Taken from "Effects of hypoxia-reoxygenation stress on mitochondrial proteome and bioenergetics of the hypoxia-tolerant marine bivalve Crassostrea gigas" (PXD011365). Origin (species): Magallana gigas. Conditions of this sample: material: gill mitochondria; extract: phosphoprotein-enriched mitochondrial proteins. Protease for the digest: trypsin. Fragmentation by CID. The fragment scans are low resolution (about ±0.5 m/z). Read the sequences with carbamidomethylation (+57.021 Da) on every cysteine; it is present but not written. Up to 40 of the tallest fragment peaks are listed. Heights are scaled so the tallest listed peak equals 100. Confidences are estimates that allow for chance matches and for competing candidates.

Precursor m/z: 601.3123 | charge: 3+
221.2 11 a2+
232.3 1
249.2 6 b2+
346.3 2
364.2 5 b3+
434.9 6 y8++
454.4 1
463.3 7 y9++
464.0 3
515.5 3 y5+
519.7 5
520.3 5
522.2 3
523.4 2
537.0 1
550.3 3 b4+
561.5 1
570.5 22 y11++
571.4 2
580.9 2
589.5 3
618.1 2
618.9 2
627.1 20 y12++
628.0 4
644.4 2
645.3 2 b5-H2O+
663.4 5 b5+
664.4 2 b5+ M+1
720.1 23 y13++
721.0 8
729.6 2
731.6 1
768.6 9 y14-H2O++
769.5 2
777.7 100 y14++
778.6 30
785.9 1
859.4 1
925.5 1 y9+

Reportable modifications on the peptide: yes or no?
No, none.

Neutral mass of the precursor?
By the relation M = (m/z − 1.00728) × 3, M is 1800.915 Da.

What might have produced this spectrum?
TFDWLTIGHTDGILGR, near certain

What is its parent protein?
Extracellular superoxide dismutase [Cu-Zn] (CGI_10026148, K1QLW5), residues 150 to 165; it is shared, with other genes numbering 12.

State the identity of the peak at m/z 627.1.
m/z: 627.1 | Ion: y12++ | Description: the last 12 residues (LTIGHTDGILGR), charge 2+

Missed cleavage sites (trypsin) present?
No missed sites.

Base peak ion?
At m/z 777.7 the ion is y14++, which denotes the last 14 residues (DWLTIGHTDGILGR), charge 2+.